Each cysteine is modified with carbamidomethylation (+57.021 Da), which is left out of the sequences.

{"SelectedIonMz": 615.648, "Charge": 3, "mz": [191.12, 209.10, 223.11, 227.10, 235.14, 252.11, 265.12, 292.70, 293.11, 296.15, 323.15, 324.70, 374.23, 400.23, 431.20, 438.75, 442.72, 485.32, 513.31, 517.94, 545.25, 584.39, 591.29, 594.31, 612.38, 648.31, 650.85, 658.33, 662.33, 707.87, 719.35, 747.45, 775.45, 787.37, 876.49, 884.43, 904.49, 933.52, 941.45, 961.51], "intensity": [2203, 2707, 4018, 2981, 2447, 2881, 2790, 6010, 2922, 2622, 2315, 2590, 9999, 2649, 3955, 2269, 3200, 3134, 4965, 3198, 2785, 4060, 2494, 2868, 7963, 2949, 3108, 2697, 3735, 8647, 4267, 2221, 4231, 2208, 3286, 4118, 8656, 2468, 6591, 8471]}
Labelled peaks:
223.11: y2+
431.20: y4+
545.25: y5+
658.33: y6+
787.37: y7+
884.43: y8+
442.72: y8++
941.45: y9+
400.23: b3+
513.31: b4+
612.38: b5+
775.45: b6+
904.49: b7+
961.51: b8+
594.31: b10++
650.85: b11++
707.87: b12++
485.32: a4+
584.39: a5+
747.45: a6+
876.49: a7+
933.52: a8+
209.10: internal-HA
227.10: internal-PE
252.11: internal-NH
265.12: internal-YE-CO
293.11: internal-YE
323.15: internal-NHA
591.29: internal-PELNH
662.33: internal-PELNHA
Potential peptides:
- DRKIVYEGPELNHAFG 99%
Modified residues: none; Theoretical neutral mass: 1843.9217 Da; Explained intensity: 76%; Bond coverage: 11 of 15; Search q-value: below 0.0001; Organism: Mus musculus; Neutral mass: 1843.922 Da

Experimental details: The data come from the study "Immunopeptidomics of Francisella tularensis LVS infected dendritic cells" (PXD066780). The peptides were analyzed without enzymatic digestion. Tandem mass spectra were obtained on Q Exactive.